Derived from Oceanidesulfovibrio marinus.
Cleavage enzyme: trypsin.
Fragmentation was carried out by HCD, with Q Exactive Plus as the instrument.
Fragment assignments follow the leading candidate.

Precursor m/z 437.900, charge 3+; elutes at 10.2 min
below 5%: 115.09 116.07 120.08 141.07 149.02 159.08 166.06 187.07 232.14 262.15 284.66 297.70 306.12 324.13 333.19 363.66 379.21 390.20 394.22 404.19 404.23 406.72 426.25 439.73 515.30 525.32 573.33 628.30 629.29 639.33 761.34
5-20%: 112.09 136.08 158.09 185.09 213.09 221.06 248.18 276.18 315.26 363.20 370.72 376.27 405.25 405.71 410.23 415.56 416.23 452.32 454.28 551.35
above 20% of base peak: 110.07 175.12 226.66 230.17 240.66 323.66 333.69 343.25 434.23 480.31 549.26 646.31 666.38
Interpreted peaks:
- H immonium, 110.07
- R-NH3 immonium, 112.09
- y1-NH3+, 158.09
- int(AD-CO), 159.08
- y1+, 175.12
- int(DP-CO), 185.09
- int(AD), 187.07
- int(DP), 213.09
- intact tag, 230.17
- b2++, 240.66
- y2+, 262.15
- b3++, 276.18
- a1+, 315.26
- y6++, 323.66
- int(HAD), 324.13
- b4++, 333.69
- b1+, 343.25
- y3+, 363.20
- y4+, 434.23
- b6++, 439.73
- a2+, 452.32
- b2+, 480.31
- y5+, 549.26
- b3+, 551.35
- y6-H2O+, 628.30
- y6-NH3+, 629.29
- y6+, 646.31
- b4+, 666.38
- y7+, 761.34
Possible identities:
* (tmt)-IHADPDATSR [very strong]
Mods: a TMT 6/10/11-plex tag on the N-terminus; Molecular formula: C52[13C]4H91N16[15N]O19; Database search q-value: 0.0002; Neutral mass: 1310.678 Da; Order taken from the database: none